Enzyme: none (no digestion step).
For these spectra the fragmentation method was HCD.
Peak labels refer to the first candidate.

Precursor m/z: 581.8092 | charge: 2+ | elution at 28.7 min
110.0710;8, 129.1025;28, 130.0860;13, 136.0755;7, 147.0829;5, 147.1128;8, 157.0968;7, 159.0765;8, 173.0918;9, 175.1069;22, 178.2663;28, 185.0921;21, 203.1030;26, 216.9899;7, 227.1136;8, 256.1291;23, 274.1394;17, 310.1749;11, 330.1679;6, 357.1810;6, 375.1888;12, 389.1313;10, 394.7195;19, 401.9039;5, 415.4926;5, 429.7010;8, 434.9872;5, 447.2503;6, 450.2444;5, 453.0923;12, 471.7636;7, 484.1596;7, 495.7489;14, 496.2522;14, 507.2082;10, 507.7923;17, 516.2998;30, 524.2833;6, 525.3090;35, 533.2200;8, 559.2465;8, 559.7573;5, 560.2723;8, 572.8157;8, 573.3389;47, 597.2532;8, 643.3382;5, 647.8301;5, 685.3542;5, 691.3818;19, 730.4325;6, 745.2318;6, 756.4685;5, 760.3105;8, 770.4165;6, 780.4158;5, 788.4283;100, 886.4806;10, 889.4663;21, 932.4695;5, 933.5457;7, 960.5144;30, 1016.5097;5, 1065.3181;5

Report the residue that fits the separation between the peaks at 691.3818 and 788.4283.
The peaks are 97.0465 apart, matching proline (P) with residue mass 97.0528.

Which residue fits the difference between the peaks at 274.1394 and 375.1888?
That is a gap of 101.0494, so it matches threonine (T) (residue mass 101.0477).

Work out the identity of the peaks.
y1 (147.11); y4 (447.25); y6 (691.38); y7 (788.43); y7 2+ (394.72); y8 (889.47); y9 (960.51); b2 (203.10); b3 (274.14); b4 (375.19); b10 (1016.51); y1-H2O (129.10); y1-NH3 (130.09); y7-H2O (770.42); b2-H2O (185.09); b3-H2O (256.13); b4-H2O (357.18); a2 (175.11); int(TA) (173.09)

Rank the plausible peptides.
{"TTATPPFKGDK": 0.99}

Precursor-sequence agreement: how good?
Theory gives m/z 581.8088; the error is then +0.7 ppm.

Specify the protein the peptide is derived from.
AT-rich interactive domain-containing protein 2 (ARID2, Q68CP9), residues 1231 to 1241.